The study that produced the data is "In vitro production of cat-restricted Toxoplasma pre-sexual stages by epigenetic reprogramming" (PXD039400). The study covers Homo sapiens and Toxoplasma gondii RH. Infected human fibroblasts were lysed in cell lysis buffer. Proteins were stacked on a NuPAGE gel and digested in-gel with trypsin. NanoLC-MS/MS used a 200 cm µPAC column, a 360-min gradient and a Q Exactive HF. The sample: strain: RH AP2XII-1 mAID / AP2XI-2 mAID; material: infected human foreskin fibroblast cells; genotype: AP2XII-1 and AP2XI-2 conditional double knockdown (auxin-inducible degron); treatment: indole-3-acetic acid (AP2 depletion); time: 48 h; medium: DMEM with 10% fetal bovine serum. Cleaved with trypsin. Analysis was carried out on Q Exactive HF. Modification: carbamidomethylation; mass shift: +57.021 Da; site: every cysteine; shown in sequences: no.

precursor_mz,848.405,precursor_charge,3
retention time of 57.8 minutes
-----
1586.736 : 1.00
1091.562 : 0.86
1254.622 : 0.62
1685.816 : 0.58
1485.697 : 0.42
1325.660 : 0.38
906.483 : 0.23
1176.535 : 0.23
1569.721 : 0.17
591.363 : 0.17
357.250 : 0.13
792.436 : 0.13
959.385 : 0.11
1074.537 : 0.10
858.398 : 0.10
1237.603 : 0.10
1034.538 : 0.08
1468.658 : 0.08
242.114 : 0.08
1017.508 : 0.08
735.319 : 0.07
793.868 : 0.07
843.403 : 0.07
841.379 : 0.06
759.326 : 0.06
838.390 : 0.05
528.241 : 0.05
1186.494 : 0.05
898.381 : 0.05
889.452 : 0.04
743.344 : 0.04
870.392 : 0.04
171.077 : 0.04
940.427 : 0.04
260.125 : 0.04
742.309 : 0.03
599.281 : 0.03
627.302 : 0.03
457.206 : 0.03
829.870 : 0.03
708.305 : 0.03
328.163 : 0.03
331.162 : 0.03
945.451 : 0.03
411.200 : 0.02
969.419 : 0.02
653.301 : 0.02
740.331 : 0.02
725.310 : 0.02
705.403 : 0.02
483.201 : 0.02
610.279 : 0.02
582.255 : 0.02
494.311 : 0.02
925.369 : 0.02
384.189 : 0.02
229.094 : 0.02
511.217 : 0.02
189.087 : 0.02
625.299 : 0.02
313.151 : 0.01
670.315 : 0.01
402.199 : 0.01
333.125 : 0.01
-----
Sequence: TSAAAENNVVTCAYGQNSNPHPLK (secure)
Modifications: only the fixed ones
Theoretical neutral mass: 2542.1870 Da
Share of listed intensity explained: 85%
Protein: SAG-related sequence SRS15C (TGRH88_006880, A0A7J6KD60)
Position in protein: 226-249
Species: Toxoplasma gondii
Precursor neutral mass: 2542.193 Da
Order taken from the database: T1-S2, E6-N8, P22-K24
Ions assigned: 171.077 -> b2-H2O, 189.087 -> b2, 229.094 -> int(NN), 242.114 -> b3-H2O, 260.125 -> b3, 313.151 -> b4-H2O, 328.163 -> int(NNV), 331.162 -> b4, 333.125 -> int(TCA), 357.250 -> y3, 384.189 -> b5-H2O, 402.199 -> b5, 457.206 -> int(ENNV), 494.311 -> y4, 591.363 -> y5, 705.403 -> y6, 742.309 -> b8-NH3, 743.344 -> y13(2+), 759.326 -> b8, 792.436 -> y7, 793.868 -> y14(2+), 841.379 -> b9-NH3, 843.403 -> y15(2+), 858.398 -> b9, 889.452 -> y8-NH3, 906.483 -> y8, 940.427 -> b10-NH3, 1017.508 -> y9-NH3, 1034.538 -> y9, 1074.537 -> y10-NH3, 1091.562 -> y10, 1237.603 -> y11-NH3, 1254.622 -> y11, 1325.660 -> y12, 1468.658 -> y13-NH3, 1485.697 -> y13, 1569.721 -> y14-NH3, 1586.736 -> y14, 1685.816 -> y15